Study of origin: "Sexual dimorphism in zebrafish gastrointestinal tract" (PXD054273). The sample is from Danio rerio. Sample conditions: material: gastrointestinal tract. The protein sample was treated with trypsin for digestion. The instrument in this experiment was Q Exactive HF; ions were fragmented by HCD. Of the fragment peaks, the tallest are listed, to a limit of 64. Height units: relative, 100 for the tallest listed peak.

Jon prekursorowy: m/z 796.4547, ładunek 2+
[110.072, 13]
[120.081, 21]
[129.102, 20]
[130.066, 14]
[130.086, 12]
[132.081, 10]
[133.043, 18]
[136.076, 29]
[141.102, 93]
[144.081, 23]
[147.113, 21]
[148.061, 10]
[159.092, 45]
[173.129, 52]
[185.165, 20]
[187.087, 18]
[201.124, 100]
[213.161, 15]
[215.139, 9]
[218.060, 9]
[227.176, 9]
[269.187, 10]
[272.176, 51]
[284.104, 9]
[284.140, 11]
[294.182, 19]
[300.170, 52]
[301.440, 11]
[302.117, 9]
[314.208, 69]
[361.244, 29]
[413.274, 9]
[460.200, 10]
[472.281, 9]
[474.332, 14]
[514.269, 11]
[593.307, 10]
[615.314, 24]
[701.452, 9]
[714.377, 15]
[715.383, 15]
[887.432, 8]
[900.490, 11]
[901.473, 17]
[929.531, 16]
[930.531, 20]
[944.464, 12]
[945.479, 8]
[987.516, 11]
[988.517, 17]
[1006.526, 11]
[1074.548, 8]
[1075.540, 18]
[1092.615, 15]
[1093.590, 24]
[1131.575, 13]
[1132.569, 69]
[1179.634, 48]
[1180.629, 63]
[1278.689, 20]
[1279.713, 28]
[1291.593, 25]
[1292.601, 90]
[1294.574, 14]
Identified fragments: 201.12 -> b2; 314.21 -> b3; 1180.63 -> y10 isotope; 173.13 -> a2; 1179.63 -> y10; 136.08 -> imm. Y; 361.24 -> y3; 147.11 -> y1; 1278.69 -> y11; 129.10 -> y1-H2O; 929.53 -> y8; 1092.62 -> y9; 474.33 -> y4; 130.09 -> y1-NH3; 701.45 -> y6; 413.27 -> b4
Peptide call: SIIVSYNNQVITLK
Match probability: 0.99
Mods: none | Chemical formula: C72H122N18O22 | Calculated mass: 1590.8981 Da | Precursor mass error: -2.0 ppm | Intensity explained: 35% | Cleavages seen: 9 of 13 | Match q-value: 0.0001 | Protein match: Mucin-5B (muc2.1, A0AC58IXE6) | Protein positions: 2676-2689 | Protein's organism: Danio rerio | Order taken from the database: S1-I2, Q9-V10, T12-L13